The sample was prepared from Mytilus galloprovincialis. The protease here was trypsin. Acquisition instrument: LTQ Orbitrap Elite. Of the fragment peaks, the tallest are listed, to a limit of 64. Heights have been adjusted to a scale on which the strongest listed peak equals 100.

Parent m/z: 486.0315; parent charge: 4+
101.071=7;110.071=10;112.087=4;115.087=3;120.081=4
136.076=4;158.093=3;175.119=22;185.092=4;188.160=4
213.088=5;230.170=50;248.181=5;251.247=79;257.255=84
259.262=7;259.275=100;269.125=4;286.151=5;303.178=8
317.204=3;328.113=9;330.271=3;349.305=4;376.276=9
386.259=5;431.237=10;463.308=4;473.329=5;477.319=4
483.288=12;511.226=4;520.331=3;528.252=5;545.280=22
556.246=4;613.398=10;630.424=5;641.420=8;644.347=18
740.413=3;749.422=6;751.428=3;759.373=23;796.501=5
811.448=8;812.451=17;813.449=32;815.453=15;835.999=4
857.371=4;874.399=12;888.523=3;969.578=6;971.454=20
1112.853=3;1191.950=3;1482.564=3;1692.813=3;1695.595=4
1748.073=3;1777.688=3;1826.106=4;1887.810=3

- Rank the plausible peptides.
  [+229.1629]-RGGLK[+229.1629]PDDVNQQR (prob. 99%)

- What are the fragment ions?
  101.071 immonium Q; 112.087 immonium R-17; 158.093 y1-17; 175.119 y1; 230.170 intact tag; 286.151 y2-17; 303.178 y2; 328.113 internal PDD; 431.237 y3; 477.319 b5-17^2; 483.288 b3-17; 528.252 y4-17; 545.280 y4; 613.398 b4; 644.347 y5; 759.373 y6; 857.371 y7-17; 874.399 y7; 971.454 y8